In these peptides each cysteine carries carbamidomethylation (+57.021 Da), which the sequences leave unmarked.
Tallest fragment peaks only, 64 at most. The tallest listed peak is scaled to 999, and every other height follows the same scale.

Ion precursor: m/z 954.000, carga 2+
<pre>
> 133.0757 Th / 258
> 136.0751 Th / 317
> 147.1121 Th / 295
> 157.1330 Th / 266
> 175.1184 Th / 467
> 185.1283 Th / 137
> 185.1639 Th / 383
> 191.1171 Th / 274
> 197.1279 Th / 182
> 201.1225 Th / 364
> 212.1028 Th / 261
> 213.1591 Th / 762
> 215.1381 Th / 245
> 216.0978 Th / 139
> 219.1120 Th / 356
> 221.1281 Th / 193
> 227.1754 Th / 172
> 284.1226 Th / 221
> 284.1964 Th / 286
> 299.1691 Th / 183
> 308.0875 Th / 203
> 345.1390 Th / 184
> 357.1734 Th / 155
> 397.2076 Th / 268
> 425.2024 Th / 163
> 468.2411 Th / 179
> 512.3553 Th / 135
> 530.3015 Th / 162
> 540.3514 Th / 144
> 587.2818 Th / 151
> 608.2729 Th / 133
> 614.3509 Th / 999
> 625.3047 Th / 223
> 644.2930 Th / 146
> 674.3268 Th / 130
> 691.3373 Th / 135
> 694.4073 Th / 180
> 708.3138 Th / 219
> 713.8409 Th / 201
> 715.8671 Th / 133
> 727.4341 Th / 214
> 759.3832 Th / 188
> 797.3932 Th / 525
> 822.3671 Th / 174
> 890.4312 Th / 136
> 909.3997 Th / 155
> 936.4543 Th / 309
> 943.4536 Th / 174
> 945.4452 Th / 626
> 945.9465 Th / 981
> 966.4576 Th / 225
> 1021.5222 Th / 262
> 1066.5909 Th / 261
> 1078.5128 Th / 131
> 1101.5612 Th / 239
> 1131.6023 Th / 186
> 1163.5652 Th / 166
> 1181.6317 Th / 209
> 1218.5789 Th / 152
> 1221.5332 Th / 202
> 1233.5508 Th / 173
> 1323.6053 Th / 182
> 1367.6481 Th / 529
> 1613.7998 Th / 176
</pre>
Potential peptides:
#1 KQGLLPLTFSNPADYDK 90%
Modifications: none
Molecular formula: C87H135N21O27
Calculated mass: 1905.9836 Da
Share of listed intensity explained: 13%
Bonds covered: 6 of 16
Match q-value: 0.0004
Source protein: Aconitate hydratase, mitochondrial (aco2, Q6PEI6)
Residues: 703-719
Protein's organism: Danio rerio
Neutral mass: 1905.985 Da
Order taken from the database: K1-L5, P6-F9, P12-D14, Y15-D16
Explained peaks:
1367.6481: y12
136.0751: immonium Y
147.1121: y1
708.3138: y6
822.3671: y7
425.2024: y3
909.3997: y8
540.3514: b5
512.3553: a5

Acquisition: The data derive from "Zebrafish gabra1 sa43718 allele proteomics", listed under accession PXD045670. The sample was prepared from Danio rerio. The sample: material: whole brain homogenate. The protease here was trypsin. Acquired on Q Exactive.